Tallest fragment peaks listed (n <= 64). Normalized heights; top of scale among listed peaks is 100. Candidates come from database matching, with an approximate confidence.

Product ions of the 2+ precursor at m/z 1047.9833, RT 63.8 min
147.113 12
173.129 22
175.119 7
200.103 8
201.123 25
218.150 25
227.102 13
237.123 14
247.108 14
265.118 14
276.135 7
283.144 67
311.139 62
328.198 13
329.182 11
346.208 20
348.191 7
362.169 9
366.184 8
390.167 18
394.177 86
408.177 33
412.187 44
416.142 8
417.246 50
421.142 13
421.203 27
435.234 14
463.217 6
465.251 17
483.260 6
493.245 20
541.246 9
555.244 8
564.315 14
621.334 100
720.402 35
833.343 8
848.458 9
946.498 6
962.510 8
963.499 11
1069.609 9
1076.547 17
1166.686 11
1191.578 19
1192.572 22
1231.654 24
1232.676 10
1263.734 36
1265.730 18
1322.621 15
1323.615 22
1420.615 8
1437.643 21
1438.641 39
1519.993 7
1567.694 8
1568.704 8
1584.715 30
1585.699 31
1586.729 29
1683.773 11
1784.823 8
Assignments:
147.11  y1
200.10  int. AQ
201.12  y2-NH3
218.15  y2
237.12  int. YT-CO
247.11  int. YT-H2O
265.12  int. YT
276.14  int. GFA
283.14  a2
311.14  b2
328.20  y3-H2O
329.18  y3-NH3
346.21  y3
348.19  int. TVF
362.17  int. VFD
394.18  b3-H2O
412.19  b3
417.25  y4
463.22  int. TVFD
493.25  b4-H2O
564.32  y5
621.33  y6
720.40  y7
848.46  y8
962.51  y9
1076.55  y10
1191.58  y11
1192.57  y11 isotope
1322.62  y12
1323.62  y12 isotope
1420.62  y13-NH3
1437.64  y13
1567.69  y14-NH3
1568.70  y14-NH3 isotope
1584.72  y14
1683.77  y15
1784.82  y16
Interpretation: FYTVFDMDNNQVGFAQAK, very high
Formula: C95H135N23O29S; Calculated monoisotopic mass: 2093.9517 Da; Precursor mass error: +0.2 ppm; Backbone bonds with an ion: 16 of 17; From protein: Lysosomal aspartic protease-like (LOC103508123, A0A3Q0IQP8); Protein positions: 173-190; Protein's organism: Diaphorina citri; Observed mass: 2093.952 Da; Order taken from the database: F1-Y2

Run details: Source species: Diaphorina citri. Whole psyllids cryoground, TCA/acetone precipitation, urea/TEAB resuspension, DTT reduction, MMTS alkylation, trypsin digestion, MCX SPE cleanup; LC-MS/MS on a Q Exactive. The proteins underwent trypsin digestion. Acquisition instrument: Q Exactive.